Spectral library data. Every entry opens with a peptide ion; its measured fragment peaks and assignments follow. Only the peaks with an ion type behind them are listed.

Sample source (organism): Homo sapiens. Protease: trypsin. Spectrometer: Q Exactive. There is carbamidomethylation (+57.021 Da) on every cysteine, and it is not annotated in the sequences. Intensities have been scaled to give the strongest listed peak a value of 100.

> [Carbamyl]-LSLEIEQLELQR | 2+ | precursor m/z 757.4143
129.103 Th, 1.1 a1
157.098 Th, 1.2 b1
173.129 Th, 1.1 internal-SL-CO
175.119 Th, 2.1 y1
201.123 Th, 2.2 internal-SL
226.119 Th, 3.4 b2-H2O
244.130 Th, 4.7 b2
303.178 Th, 2.9 y2
329.220 Th, 1.4 a3
330.166 Th, 5.4 internal-SLE
339.203 Th, 9.0 b3-H2O
357.214 Th, 7.0 b3
371.193 Th, 1.8 internal-IEQ
399.235 Th, 1.2 y3-NH3
416.262 Th, 10.8 y3
443.251 Th, 3.1 internal-SLEI
468.245 Th, 1.2 b4-H2O
486.257 Th, 14.4 b4
545.305 Th, 16.5 y4
599.342 Th, 3.2 b5
658.389 Th, 19.1 y5
786.450 Th, 33.8 y6
897.478 Th, 11.4 y7-H2O
915.490 Th, 79.7 y7
1028.575 Th, 100.0 y8
1139.607 Th, 24.2 y9-H2O
1157.618 Th, 80.8 y9
1357.738 Th, 43.1 y11
Reliability: 0.85

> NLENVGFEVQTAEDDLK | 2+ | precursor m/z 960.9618
157.098 Th, 1.0 internal-VG
200.140 Th, 3.6 a2
228.135 Th, 4.8 b2
244.094 Th, 1.6 internal-EN
260.198 Th, 1.8 y2
357.179 Th, 4.6 b3
375.228 Th, 1.5 y3
471.220 Th, 2.3 b4
490.249 Th, 1.4 y4
553.264 Th, 2.0 b5-NH3
570.291 Th, 3.5 b5
619.293 Th, 3.3 y5
690.335 Th, 7.5 y6
791.380 Th, 8.7 y7
902.410 Th, 9.8 y8-NH3
1018.507 Th, 20.4 y9
1147.545 Th, 14.3 y10
1351.647 Th, 100.0 y12
Reliability: 0.99

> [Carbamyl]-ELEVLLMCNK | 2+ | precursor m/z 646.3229
129.102 Th, 3.1 y1-H2O
145.061 Th, 2.6 a1
147.113 Th, 1.9 y1
173.056 Th, 18.6 b1
199.180 Th, 1.4 internal-LL-CO
201.124 Th, 1.5 internal-EV-CO
213.160 Th, 1.5 internal-VL
215.139 Th, 5.2 internal-LE-CO
227.175 Th, 2.2 internal-LL
229.118 Th, 1.2 internal-EV
243.134 Th, 15.9 internal-LE
245.130 Th, 1.3 internal-LM
258.144 Th, 2.5 a2
261.157 Th, 8.0 y2
286.140 Th, 27.9 b2
292.079 Th, 2.4 internal-MC
326.242 Th, 1.8 internal-VLL
342.203 Th, 5.7 internal-LEV
404.160 Th, 13.9 y3-NH3
415.183 Th, 43.4 b3
421.187 Th, 36.6 y3
514.252 Th, 44.4 b4
552.227 Th, 64.3 y4
665.312 Th, 83.1 y5
778.396 Th, 100.0 y6
877.464 Th, 77.3 y7
Reliability: 0.90

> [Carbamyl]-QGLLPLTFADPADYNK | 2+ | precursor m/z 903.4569
172.072 Th, 2.0 b1
229.093 Th, 12.6 b2
312.191 Th, 1.7 internal-PLT
314.182 Th, 9.4 a3
342.177 Th, 18.6 b3
424.219 Th, 2.4 y3
455.260 Th, 2.2 b4
645.319 Th, 10.3 internal-PLTFAD
690.309 Th, 3.8 y6-NH3
707.336 Th, 60.9 y6
1040.471 Th, 9.2 y9
1141.511 Th, 18.9 y10
1351.649 Th, 100.0 y12
Reliability: 0.90